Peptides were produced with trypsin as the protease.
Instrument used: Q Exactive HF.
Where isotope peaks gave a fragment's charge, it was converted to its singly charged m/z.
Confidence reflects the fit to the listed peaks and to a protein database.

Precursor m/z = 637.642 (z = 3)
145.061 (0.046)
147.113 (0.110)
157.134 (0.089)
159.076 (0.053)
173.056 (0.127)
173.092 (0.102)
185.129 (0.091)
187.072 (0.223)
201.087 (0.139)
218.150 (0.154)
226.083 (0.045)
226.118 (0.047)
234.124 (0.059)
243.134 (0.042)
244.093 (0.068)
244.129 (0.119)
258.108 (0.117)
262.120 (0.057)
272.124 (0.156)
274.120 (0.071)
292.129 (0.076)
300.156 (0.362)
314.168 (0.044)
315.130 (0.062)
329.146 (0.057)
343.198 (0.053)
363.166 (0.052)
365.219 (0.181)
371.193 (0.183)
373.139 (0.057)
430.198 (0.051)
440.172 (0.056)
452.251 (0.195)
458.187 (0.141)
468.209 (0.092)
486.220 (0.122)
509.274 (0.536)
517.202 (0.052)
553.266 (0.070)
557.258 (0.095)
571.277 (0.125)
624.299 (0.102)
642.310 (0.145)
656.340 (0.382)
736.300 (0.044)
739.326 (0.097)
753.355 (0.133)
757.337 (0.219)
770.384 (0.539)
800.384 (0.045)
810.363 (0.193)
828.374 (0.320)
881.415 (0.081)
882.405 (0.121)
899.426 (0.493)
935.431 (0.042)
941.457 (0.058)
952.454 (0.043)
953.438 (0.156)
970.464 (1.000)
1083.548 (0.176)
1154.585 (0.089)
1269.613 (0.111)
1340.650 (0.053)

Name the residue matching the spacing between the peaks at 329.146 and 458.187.
Measured gap 129.041 versus residue mass 129.043: a match to glutamate (E).

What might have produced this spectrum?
{"DGVGELADAIAENFGSFAK": 0.99}

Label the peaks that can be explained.
970.464 is y9 | 770.384 is y7 | 509.274 is y5 | 899.426 is y8 | 656.340 is y6 | 300.156 is int. GEL | 828.374 is b9 | 187.072 is int. GE | 757.337 is b8 | 452.251 is y4 | 810.363 is b9-H2O | 371.193 is int. GELA | 365.219 is y3 | 1083.548 is y10 | 953.438 is y9-NH3 | 272.124 is b3 | 218.150 is y2 | 642.310 is b7 | 458.187 is b5 | 201.087 is int. AE | 753.355 is y7-NH3 | 173.056 is b2 | 571.277 is b6 | 882.405 is y8-NH3 | 244.129 is a3 | 258.108 is int. ADA | 1269.613 is y12 | 147.113 is y1 | 173.092 is int. AE-CO | 624.299 is b7-H2O | 739.326 is b8-H2O | 185.129 is int. LA | 157.134 is int. LA-CO | 1154.585 is y11 | 881.415 is y8-H2O | 292.129 is int. FGS | 274.120 is int. FGS-H2O | 553.266 is b6-H2O | 244.093 is int. EN | 315.130 is int. AEN | 234.124 is int. NF-CO | 941.457 is b10 | 329.146 is b4 | 262.120 is int. NF | 1340.650 is y13 | 159.076 is int. GE-CO | 363.166 is int. GSFA | 145.061 is a2 | 800.384 is a9 | 226.083 is int. EN-H2O | 952.454 is y9-H2O | 243.134 is int. EL

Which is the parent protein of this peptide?
Superoxide dismutase (sodF1, A0ABY3Z643), residues 95 to 113.

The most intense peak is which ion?
Assignment for m/z 970.464: y9, i.e. the last 9 residues (AENFGSFAK), charge 1+.

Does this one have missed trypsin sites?
It has none.

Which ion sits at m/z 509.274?
Ion: y5. m/z: 509.274. Corresponds to the last 5 residues (GSFAK), charge 1+.